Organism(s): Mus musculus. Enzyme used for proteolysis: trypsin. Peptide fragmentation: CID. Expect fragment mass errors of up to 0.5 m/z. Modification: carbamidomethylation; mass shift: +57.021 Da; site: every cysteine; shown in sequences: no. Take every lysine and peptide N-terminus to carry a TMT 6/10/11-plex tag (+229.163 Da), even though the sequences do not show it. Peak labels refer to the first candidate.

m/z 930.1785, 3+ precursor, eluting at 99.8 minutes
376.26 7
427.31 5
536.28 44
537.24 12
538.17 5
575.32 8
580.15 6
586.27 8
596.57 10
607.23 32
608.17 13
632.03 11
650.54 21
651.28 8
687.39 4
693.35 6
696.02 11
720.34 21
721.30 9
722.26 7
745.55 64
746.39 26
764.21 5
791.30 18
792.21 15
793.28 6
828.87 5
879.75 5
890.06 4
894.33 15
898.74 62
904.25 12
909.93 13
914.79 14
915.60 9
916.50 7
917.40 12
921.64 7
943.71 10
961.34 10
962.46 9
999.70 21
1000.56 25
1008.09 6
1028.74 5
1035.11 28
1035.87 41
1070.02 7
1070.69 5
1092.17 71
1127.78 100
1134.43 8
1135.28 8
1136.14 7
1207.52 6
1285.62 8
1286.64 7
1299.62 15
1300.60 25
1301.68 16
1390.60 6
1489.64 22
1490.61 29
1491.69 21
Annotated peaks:
376.26 → y1+
536.28 → y2+
607.23 → y3+
720.34 → y4+
791.30 → y5+
961.34 → y7+
1299.62 → y11+
650.54 → y11++
764.21 → y13++
1134.43 → b9+
1390.60 → b12+
696.02 → b12++
1489.64 → b13+
745.55 → b13++
914.79 → b17++
999.70 → b19++
1035.11 → b20++
693.35 → b4-H2O+
894.33 → a7+
904.25 → y6+ or b7-H2O+
537.24 → y2+ M+1
608.17 → y3+ M+1
721.30 → y4+ M+1
Peptide call: NFYGGN(-nh3)GIVGAQVPLGAGIALACK
Posterior probability: 40%
Could also be: N(-nh3)FYGGNGIVGAQVPLGAGIALACK (30%)
Precursor neutral mass: 2787.514 Da